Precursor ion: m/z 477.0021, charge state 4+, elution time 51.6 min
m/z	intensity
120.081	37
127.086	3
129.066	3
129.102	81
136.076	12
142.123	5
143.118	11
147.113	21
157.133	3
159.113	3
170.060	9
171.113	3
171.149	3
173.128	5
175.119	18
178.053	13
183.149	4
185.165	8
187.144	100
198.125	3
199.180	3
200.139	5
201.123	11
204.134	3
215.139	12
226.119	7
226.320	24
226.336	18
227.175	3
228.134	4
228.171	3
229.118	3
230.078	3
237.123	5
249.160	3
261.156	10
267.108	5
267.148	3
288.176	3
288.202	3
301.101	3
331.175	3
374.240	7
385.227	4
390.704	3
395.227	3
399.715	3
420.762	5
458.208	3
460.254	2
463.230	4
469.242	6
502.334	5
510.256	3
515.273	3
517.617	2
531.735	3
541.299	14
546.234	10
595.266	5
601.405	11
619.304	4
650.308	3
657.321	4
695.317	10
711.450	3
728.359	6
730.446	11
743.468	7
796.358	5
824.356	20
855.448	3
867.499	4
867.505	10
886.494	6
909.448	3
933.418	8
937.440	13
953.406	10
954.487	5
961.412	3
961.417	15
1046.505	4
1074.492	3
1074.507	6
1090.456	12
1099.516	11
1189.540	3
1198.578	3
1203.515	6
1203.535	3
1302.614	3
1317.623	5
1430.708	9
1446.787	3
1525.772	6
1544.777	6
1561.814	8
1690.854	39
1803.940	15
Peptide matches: {"TLEDRFFEHEVKLNK": "99%"}
Chemical formula: C86H133N23O26
Precursor mass error: +0.0 ppm
From protein: ATPase H+ transporting V0 subunit D1 (Atp6v0d1, F7FFW7)
Taxon: Rattus norvegicus
Precursor neutral mass: 1903.979 Da
Order taken from the database: R5-F7
Labelled peaks: {"a(2)": 187.14, "y(1)-H2O": 129.10, "y(13)": 1690.85, "imm. F": 120.08, "y(1)": 147.11, "y(14)": 1803.94, "b(2)": 215.14, "y(5)": 601.41, "y(6)": 730.45, "y(2)": 261.16, "y(7)": 867.51, "y(12)": 1561.81, "y(3)": 374.24, "y(12)-NH3": 1544.78, "y(4)": 502.33, "b(7)": 909.45, "y(11)": 1446.79}

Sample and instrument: Material from Rattus norvegicus was analysed. Conditions of this sample: strain: Brown Norway; material: visual cortex; treatment: orchiectomy. Enzyme used for proteolysis: trypsin. Mass spectrometer used: Orbitrap Exploris 480.